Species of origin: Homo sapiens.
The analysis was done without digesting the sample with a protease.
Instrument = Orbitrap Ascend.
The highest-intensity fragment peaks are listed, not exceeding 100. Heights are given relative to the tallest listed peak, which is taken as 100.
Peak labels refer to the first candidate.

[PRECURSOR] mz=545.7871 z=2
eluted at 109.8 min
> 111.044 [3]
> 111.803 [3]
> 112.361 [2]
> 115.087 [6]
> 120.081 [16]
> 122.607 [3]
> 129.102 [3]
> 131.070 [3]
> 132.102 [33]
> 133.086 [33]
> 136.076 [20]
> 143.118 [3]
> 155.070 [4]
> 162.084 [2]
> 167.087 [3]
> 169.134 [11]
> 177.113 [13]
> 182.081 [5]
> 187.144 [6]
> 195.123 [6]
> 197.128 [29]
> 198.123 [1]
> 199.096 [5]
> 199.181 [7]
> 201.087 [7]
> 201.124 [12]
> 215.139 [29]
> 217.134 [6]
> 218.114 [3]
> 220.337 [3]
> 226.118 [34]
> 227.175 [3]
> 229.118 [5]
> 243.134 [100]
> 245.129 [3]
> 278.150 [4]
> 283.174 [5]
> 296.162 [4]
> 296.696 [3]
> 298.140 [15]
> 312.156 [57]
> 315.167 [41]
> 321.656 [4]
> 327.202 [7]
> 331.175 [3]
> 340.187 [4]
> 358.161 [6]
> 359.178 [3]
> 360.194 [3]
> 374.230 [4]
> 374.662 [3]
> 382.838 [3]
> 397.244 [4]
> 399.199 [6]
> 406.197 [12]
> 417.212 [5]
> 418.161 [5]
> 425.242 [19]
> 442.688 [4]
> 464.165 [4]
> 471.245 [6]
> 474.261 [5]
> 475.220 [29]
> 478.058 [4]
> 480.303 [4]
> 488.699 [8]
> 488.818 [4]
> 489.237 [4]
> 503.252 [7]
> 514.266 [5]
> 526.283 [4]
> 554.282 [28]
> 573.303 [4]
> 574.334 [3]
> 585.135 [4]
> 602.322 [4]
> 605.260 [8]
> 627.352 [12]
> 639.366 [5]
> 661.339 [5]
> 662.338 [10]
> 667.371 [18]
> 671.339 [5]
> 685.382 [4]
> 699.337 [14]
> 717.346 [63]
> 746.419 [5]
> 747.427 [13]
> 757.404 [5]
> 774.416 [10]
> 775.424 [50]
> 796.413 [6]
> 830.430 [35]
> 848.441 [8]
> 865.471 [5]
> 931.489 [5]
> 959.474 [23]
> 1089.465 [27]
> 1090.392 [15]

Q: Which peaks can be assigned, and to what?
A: 132.10 is y1; 374.23 is y3; 685.38 is y6; 848.44 is y7; 243.13 is b2; 406.20 is b3; 503.25 is b4; 602.32 is b5; 717.35 is b6; 830.43 is b7; 959.47 is b8; 471.25 is y4-18; 667.37 is y6-18; 699.34 is b6-18; 215.14 is a2; 312.16 is int(PVD); 358.16 is int(DLE); 360.19 is int(YPV); 425.24 is int(PVDL); 475.22 is int(YPVD); 489.24 is int(EYPV); 554.28 is int(PVDLE); 136.08 is imm Y

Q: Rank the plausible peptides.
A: IEYPVDLEI
Match probability: 99%
Other contenders: none in contention

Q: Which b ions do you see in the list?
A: b2, b3, b4, b5, b6, b7 and b8.

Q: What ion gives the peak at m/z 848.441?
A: Peak at m/z 848.441, assigned y7: the last 7 residues (YPVDLEI), charge 1+.

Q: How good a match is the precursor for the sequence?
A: That is an error of +0.2 ppm, since the calculated m/z is 545.7870.